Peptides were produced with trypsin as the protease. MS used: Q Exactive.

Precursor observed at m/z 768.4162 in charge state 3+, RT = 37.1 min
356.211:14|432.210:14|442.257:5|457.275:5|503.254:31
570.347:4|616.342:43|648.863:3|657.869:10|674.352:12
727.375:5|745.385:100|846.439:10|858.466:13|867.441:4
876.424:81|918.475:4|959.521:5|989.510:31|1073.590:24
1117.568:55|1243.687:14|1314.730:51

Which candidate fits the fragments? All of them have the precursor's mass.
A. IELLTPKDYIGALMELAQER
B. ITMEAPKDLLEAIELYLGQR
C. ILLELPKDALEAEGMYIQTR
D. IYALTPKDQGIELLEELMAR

A, which is IELLTPKDYIGALMELAQER.

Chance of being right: 0.99
Interpreted peaks:
745.385 → y6
876.424 → y7
1117.568 → y10
1314.730 → b12
616.342 → y5
989.510 → y8
503.254 → y4
1073.590 → b9
1243.687 → b11
674.352 → int(PKDYIG)
657.869 → b12++
727.375 → y6-H2O
867.441 → y15++
570.347 → b5
648.863 → b12-H2O++